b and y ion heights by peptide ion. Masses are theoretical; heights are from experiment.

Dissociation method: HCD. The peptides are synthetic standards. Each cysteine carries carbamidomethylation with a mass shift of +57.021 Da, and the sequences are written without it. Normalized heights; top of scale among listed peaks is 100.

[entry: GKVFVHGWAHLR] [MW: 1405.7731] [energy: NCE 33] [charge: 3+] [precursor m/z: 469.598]
m/z	Relative [%]	annotation
175.119	22	y1+
186.124	40	b2+
213.135	2	y3++
248.653	2	y4++
285.192	13	b3+
288.203	7	y2+
334.698	3	b6++
341.693	2	y5++
370.204	6	y6++
425.262	15	y3+
432.261	20	b4+
438.733	100	y7++
488.267	21	y8++
496.299	28	y4+
531.329	4	b5+
561.801	30	y9++
611.336	42	y10++
668.388	2	b6+
675.383	1	y11++
682.378	24	y5+
725.409	1	b7+
739.400	95	y6+
876.459	38	y7+
975.527	10	y8+
982.526	1	b9+
1122.596	2	y9+
END

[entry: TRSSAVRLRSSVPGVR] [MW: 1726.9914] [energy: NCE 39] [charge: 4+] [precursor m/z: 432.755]
m/z	Relative [%]	annotation
175.119	48	y1+
214.634	25	y4++
258.156	4	b2+
274.187	4	y2+
331.209	36	y3+
343.209	6	b9+++
345.188	2	b3+
372.220	3	b10+++
379.717	5	b7++
401.230	9	b11+++
428.262	100	y4+
432.220	15	b4+
432.933	1	y12+++
434.253	5	b12+++
461.944	3	y13+++
466.604	4	b13+++
485.611	17	b14+++
485.793	7	y9++
490.955	21	y14+++
503.257	17	b5+
514.310	3	b9++
518.634	1	b15+++
527.330	6	y5+
557.826	3	b10++
601.342	3	b11++
602.326	4	b6+
614.362	5	y6+
650.876	2	b12++
701.394	5	y7+
727.913	7	b14++
END

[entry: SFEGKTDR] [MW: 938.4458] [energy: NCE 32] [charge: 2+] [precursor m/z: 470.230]
m/z	Relative [%]	annotation
175.119	28	y1+
235.108	32	b2+
353.180	24	y6++
364.150	6	b3+
391.194	18	y3+
426.714	19	y7++
519.289	9	y4+
576.310	91	y5+
705.353	100	y6+
END